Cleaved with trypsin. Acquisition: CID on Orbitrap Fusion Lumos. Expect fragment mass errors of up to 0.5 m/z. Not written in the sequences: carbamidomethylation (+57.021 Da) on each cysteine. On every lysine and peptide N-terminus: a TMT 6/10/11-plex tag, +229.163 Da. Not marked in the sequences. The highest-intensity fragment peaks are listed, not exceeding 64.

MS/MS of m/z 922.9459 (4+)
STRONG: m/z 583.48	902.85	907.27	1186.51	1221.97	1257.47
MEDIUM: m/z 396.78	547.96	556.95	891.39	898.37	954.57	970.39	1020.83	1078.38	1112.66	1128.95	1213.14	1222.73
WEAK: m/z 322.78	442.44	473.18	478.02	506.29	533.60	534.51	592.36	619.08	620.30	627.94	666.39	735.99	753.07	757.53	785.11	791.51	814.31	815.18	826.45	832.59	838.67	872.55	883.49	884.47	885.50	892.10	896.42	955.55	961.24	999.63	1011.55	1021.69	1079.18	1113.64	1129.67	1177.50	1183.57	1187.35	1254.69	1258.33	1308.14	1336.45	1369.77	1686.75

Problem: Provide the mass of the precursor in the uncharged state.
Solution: Multiplying (m/z − 1.00728) by 4 gives a neutral mass of 3687.754 Da.

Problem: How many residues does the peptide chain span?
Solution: The peptide has 32 residues.

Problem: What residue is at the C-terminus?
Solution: Residue: arginine (R).

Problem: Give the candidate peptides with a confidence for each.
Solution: IYCCGAGTAADTDM[Oxidation]TTQLISSNLELHSLSTGR (99%)

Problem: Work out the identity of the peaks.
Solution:
| m/z | ion |
|---|---|
| 757.53 | y7 |
| 999.63 | y9 |
| 666.39 | b3 |
| 826.45 | b4 |
| 883.49 | b5 |
| 954.57 | b6 |
| 478.02 | b6^2 |
| 1011.55 | b7 |
| 1183.57 | b9 |
| 1254.69 | b10 |
| 1369.77 | b11 |
| 735.99 | b12^2 |
| 970.39 | y18-H2O^2 |
| 547.96 | y10-H2O^2 or b8-H2O^2 |
| 556.95 | y10^2 or b8^2 |
| 1112.66 | y10 or b8 |
| 884.47 | b5 iso1 |
| 955.55 | b6 iso1 |